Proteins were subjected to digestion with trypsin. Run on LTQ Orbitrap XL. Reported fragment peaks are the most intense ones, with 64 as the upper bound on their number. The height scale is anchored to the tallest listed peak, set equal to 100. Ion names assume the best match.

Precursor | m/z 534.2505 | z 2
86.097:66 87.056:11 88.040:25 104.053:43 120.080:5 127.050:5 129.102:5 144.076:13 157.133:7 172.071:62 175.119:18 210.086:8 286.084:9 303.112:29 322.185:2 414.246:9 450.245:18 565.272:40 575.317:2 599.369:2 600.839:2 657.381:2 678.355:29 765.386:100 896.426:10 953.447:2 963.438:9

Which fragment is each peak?
175.119 (y1 +R); 322.185 (y2 +F); 450.245 (y3 +Q); 565.272 (y4 +D); 678.355 (y5 +L); 765.386 (y6 +S); 896.426 (y7 +M); 953.447 (y8 +G); 172.071 (b2 +NG); 303.112 (b3 +M); 286.084 (b3-NH3); 87.056 (a1); 144.076 (a2); 86.097 (L/I immonium); 88.040 (D immonium); 104.053 (M immonium); 120.080 (F immonium)

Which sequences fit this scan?
NGMSLDQFR [0.99]

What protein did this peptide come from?
Chaperone SurA (surA, Q88QT4), residues 100 to 108.

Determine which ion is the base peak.
The m/z 765.386 peak is y6, meaning the last 6 residues (SLDQFR), charge 1+.